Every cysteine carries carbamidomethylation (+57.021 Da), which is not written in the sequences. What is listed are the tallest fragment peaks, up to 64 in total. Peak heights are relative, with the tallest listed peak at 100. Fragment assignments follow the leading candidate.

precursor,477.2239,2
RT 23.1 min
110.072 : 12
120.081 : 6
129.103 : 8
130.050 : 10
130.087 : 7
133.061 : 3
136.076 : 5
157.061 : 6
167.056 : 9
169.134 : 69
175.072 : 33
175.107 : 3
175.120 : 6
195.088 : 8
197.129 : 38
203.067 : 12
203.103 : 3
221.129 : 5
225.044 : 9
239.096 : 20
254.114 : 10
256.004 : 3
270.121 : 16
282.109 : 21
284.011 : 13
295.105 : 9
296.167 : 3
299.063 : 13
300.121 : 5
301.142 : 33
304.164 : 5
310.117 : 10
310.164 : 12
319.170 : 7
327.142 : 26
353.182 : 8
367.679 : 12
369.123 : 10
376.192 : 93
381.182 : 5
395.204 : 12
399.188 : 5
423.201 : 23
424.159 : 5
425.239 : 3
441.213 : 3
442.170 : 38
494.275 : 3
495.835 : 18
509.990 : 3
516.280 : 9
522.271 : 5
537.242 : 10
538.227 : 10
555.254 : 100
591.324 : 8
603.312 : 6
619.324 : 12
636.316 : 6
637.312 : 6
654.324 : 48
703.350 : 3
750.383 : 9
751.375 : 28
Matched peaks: y1 +N (133.061), y2 +H (270.121), y3 +G (327.142), y4 +D (442.170), y5 +I (555.254), y6 +V (654.324), y7 +P (751.375), y7(2+) (376.192), b2 +DS (203.067), b3 +P (300.121), b4 +V (399.188), y3-NH3 (310.117), y4-H2O (424.159), y5-H2O (537.242), y5-NH3 (538.227), y6-H2O (636.316), y7-NH3(2+) (367.679), b3-H2O (282.109), b4-H2O (381.182), a2 (175.072), int. PV-CO (169.134), int. GH (195.088), int. PV (197.129), int. IDGH (423.201), int. PVID (425.239), int. PVIDGH (619.324), Imm-H (110.072)
Best candidate: DSPVIDGHN [high, 99%]
Modified residues: none
Formula: C39H60N12O16
Theoretical neutral mass: 952.4250 Da
Precursor mass error: +8.6 ppm
Protein: Dipeptidase 1 (DPEP1, P16444)
Location: 29-37
Species: Homo sapiens
Observed mass: 952.433 Da
Stretches of unproven order: D1-S2

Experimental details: Species of origin: Homo sapiens. Fragmentation method: HCD.